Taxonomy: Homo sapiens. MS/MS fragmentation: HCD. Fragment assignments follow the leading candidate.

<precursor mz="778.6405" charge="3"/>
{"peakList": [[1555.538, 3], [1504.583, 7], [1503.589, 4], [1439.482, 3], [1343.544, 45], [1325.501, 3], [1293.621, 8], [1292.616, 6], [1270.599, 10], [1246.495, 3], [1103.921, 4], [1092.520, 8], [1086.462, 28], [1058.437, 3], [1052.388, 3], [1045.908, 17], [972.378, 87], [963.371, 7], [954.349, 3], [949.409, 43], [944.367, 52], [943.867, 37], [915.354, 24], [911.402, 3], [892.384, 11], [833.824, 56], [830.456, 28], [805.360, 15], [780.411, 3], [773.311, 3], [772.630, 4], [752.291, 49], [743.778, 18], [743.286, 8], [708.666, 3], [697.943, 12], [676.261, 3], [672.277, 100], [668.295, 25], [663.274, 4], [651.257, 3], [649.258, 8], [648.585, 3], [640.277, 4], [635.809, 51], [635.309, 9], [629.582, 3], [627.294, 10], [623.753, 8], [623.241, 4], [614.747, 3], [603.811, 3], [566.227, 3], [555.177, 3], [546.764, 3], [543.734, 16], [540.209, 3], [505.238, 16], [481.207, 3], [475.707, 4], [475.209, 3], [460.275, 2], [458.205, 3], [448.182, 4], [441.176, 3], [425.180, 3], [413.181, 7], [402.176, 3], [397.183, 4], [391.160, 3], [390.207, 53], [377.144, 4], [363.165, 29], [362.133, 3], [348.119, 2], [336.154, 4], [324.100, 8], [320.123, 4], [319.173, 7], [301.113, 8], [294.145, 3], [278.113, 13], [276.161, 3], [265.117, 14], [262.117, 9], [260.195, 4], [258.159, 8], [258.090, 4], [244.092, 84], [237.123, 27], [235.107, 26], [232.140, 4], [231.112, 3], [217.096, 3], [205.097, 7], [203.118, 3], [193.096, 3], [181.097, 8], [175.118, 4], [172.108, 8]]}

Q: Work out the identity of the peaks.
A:
175.12: y1
205.10: internal FG
232.14: y2
244.09: b3
258.09: internal C[Carbamidomethyl]P
262.12: internal FGG
278.11: internal GGY
319.17: y3
320.12: internal GDF
324.10: internal YC[Carbamidomethyl]
363.17: a4
377.14: internal GDFG
390.21: y4
391.16: b4
425.18: internal FGGY
441.18: internal GGYY
448.18: b5
475.21: y9²⁺
505.24: y5
543.73: y10²⁺
555.18: internal C[Carbamidomethyl]PC[Carbamidomethyl]H
614.75: y11-H2O²⁺
623.75: y11²⁺
663.27: y12-H2O²⁺
668.30: y6
672.28: y12²⁺
676.26: internal PC[Carbamidomethyl]HGSH
743.29: y13-H2O²⁺
743.78: y13-NH3²⁺
752.29: y13²⁺
772.63: precursor-H2O³⁺
805.36: y7
833.82: b15²⁺
892.38: y8
915.35: b16²⁺
943.87: y16²⁺
944.37: y16²⁺ iso1
949.41: y9
963.37: y17-H2O²⁺
972.38: y17²⁺
1045.91: y18²⁺
1086.46: y10
1246.50: y11
1343.54: y12
1503.59: y13

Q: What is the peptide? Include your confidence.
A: AGDFGGYYC[Carbamidomethyl]PC[Carbamidomethyl]HGSHYDASGR
Estimated confidence: firm
Likely interfering peptide: TYAEM[Oxidation]DPTTAALEK, 2+, precursor 778.86. Ions: b2 265.12, b3 336.15, y4 460.28, y8 830.46, y10 1092.52